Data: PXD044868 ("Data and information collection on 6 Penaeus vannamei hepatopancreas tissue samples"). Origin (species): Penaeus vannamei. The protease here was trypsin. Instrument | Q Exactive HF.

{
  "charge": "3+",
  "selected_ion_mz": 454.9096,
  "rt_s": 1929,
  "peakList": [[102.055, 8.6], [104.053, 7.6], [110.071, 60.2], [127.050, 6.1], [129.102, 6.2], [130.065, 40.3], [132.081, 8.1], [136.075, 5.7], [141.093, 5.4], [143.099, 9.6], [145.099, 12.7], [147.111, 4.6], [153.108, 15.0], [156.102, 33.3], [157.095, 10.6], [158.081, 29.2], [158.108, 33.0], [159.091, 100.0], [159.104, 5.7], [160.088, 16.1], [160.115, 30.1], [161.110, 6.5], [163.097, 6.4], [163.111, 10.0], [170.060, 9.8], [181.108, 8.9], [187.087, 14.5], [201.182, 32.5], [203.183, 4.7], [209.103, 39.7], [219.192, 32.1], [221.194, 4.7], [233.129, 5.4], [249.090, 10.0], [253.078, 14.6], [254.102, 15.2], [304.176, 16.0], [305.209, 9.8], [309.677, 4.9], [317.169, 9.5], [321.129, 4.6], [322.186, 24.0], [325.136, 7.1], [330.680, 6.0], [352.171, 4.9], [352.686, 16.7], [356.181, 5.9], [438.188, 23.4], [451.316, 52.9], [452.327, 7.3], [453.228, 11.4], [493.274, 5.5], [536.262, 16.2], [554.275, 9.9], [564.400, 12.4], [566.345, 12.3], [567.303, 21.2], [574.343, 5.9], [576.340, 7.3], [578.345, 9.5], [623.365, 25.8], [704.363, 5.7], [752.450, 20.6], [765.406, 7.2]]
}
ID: HALMTWGDK(+304.21) (0.99)
Molecular formula: C54[13C]7H95N16[15N]O16S; Calculated mass: 1361.7069 Da; Matched intensity: 37%; Cleavages seen: 7 of 8; Protein's organism: Penaeus vannamei; Order not fixed by the main ion series: H1-A2
Fragment ions: 104.053 M immonium; 110.071 H immonium; 159.091 W immonium; 181.108 a(2); 209.103 b(2); 304.176 b(3)-H2O; 322.186 b(3); 451.316 y(1); 453.228 b(4); 536.262 b(5)-H2O; 554.275 b(5); 566.345 y(2); 623.365 y(3)